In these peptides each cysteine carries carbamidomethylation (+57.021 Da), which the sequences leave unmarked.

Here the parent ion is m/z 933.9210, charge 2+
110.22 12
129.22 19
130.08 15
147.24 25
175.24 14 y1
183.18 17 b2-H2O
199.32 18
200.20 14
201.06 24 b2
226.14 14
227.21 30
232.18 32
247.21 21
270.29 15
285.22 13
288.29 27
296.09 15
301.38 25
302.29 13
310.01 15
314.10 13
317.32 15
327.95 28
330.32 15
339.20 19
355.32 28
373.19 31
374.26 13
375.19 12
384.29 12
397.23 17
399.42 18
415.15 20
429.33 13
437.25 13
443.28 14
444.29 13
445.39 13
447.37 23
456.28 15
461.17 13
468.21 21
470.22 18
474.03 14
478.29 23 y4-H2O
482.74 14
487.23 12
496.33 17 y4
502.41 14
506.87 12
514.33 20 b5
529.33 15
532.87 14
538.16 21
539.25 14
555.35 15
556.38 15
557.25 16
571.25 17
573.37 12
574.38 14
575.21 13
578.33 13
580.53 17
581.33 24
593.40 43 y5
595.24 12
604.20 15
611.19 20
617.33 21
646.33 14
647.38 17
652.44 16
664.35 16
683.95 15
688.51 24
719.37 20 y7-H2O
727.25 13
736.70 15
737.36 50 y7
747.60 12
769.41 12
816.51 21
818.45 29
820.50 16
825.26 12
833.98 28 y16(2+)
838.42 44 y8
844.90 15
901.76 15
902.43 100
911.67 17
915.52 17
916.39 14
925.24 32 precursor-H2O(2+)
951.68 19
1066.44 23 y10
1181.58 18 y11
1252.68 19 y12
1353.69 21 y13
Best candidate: AESPETADDLTGSPYGTR
P(correct): 99%
Modified residues: none; Elemental formula: C77H119N21O33; Monoisotopic mass: 1865.8279 Da; Error: -0.3 ppm; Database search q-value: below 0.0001; Organism: Salmonella phage; Measured neutral mass: 1865.827 Da

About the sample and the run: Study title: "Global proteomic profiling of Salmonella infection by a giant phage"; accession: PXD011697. Source organism: Salmonella phage SPN3US. The sample: material: cells; medium: M9CA medium with glucose. Cleavage enzyme: trypsin. For these measurements the instrument was Orbitrap Fusion Lumos. The fragment scans are low resolution (about ±0.5 m/z).